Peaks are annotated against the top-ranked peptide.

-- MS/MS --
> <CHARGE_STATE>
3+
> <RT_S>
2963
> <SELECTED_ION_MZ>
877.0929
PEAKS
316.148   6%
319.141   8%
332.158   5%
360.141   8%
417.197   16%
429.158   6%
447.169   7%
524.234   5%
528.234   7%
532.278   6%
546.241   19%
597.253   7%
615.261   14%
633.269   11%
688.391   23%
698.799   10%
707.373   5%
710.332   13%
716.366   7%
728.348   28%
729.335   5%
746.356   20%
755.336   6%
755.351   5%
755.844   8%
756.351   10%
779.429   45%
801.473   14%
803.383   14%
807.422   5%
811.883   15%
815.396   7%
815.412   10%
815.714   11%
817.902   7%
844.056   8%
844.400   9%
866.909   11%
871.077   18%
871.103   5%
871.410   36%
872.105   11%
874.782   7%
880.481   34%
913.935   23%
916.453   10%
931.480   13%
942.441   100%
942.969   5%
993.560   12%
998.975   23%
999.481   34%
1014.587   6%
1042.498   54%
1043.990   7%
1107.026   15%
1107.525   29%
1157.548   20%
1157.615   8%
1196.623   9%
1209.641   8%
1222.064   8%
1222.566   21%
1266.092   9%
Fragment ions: y15++ 698.799; y16++ 755.336; y17++ 811.883; y19++ 913.935; y20++ 942.441; y21++ 998.975; y22++ 1042.498; y23++ 1107.026; y24++ 1157.548; y25++ 1222.064; y26+++ 844.056; b3+ 316.148; b4+ 417.197; b5+ 546.241; b6+ 633.269; b7+ 746.356; b8+ 803.383; b5-H2O+ 528.234; b6-H2O+ 615.261; b7-H2O+ 728.348; precursor-H2O+++ 871.077; precursor-NH3+++ 871.410; internal-ETE 360.141; internal-SETE 447.169; y16++ 13C 755.844; y16++ 13C2 756.351; y21++ 13C 999.481; y23++ 13C 1107.525; y25++ 13C 1222.566
Plausible peptides:
1. VSETESIGGFILTHSC(+57.02)GGGTGSGFGSK, highly likely, 90%
Mods: carbamidomethylation on C16
Molecular formula: C111H173N31O41S
Mass error: +16.8 ppm
Matched intensity: 62%
Backbone bonds with an ion: 11 of 26
Precursor neutral mass: 2628.257 Da
Order not fixed by the main ion series: G9-F10, T13-K27

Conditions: Organism of origin: Candidatus Lokiarchaeum ossiferum. The sample was digested using trypsin. The instrument was timsTOF HT.